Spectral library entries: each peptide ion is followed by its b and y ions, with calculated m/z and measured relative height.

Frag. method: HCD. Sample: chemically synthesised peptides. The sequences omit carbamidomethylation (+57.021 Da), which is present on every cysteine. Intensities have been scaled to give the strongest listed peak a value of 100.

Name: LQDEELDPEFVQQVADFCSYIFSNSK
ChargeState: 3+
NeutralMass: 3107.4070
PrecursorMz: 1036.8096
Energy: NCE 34
mz: [147.113, 234.145, 242.150, 348.188, 348.190, 357.177, 435.220, 582.288, 615.262, 695.372, 728.346, 843.373, 858.436, 945.468, 1069.468, 1105.498, 1216.537, 1252.567, 1367.594, 1438.631, 1665.758]
RelativeIntensity: [11, 24, 27, 26, 26, 25, 64, 100, 21, 37, 20, 42, 17, 14, 28, 28, 18, 18, 26, 31, 12]
ann: ["y1", "y2", "b2", "y3", "y6^2", "b3", "y4", "y5", "b5", "y6", "b6", "b7", "y7", "y8", "b9", "y9", "b10", "y10", "y11", "y12", "y14"]

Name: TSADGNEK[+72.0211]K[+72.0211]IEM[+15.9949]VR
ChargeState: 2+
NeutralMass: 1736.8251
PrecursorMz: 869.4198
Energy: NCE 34
mz: [175.119, 189.087, 274.187, 421.223, 550.265, 663.349, 675.258, 863.466, 1063.582, 1192.624, 1363.689, 1478.716]
RelativeIntensity: [100, 23, 21, 22, 71, 73, 9, 63, 42, 27, 10, 19]
ann: ["y1", "b2", "y2", "y3", "y4", "y5", "b7", "y6", "y7", "y8", "y10", "y11"]

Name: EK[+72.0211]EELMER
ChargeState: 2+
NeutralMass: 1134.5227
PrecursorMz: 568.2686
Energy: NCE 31
mz: [175.119, 274.647, 304.162, 330.166, 351.171, 403.689, 435.202, 459.209, 503.747, 548.286, 588.251, 677.329, 701.335, 806.371, 832.376, 1006.487]
RelativeIntensity: [27, 1, 26, 15, 1, 1, 48, 6, 7, 43, 1, 55, 1, 100, 1, 3]
ann: ["y1", "y4^2", "y2", "b2", "b5^2", "y6^2", "y3", "b3", "y7^2", "y4", "b4", "y5", "b5", "y6", "b6", "y7"]

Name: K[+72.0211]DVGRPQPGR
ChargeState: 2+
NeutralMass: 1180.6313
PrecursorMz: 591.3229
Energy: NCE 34
mz: [175.119, 232.140, 277.656, 316.150, 329.193, 355.706, 384.217, 415.219, 427.230, 433.751, 457.252, 472.240, 475.756, 491.265, 504.267, 554.305, 628.341, 710.406, 725.394, 767.427, 853.453, 866.495, 950.505, 981.522, 1007.527]
RelativeIntensity: [10, 1, 1, 13, 10, 1, 2, 6, 2, 100, 1, 1, 1, 2, 1, 28, 11, 1, 2, 1, 14, 1, 1, 1, 8]
ann: ["y1", "y2", "y5^2", "b2", "y3", "y6^2", "y7^2", "b3", "b7^2", "y8^2", "y4", "b4", "b8^2", "y9^2", "b9^2", "y5", "b5", "y6", "b6", "y7", "b7", "y8", "b8", "y9", "b9"]

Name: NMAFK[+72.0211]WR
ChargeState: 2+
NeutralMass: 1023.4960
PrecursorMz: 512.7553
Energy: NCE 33
mz: [175.119, 246.091, 317.128, 354.695, 361.198, 561.314, 708.383, 779.420, 910.460]
RelativeIntensity: [19, 23, 12, 3, 19, 20, 60, 100, 4]
ann: ["y1", "b2", "b3", "y4^2", "y2", "y3", "y4", "y5", "y6"]